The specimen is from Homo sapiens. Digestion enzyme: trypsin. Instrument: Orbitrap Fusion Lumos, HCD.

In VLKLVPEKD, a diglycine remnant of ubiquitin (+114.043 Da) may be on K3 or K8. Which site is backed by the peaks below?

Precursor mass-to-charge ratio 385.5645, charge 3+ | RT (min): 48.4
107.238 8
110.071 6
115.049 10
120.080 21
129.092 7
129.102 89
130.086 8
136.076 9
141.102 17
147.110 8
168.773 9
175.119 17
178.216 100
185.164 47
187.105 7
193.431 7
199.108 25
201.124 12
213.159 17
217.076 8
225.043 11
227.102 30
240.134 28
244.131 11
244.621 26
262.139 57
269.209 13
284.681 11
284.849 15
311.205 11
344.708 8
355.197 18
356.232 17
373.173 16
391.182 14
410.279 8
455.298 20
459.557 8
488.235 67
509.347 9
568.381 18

The evidence from y4++ at 244.621, y2 at 262.139 and y4 at 488.235 fits K3 and not K8. K3 bears the modification, and the peptide is VLK(+114.04)LVPEKD.

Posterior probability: 99%
What each peak is: 185.164 [a2]; 213.159 [b2]; 244.131 [y2-H2O]; 244.621 [y4++]; 262.139 [y2]; 355.197 [int. PEK]; 373.173 [y3-H2O]; 391.182 [y3]; 455.298 [b3]; 488.235 [y4]; 568.381 [b4]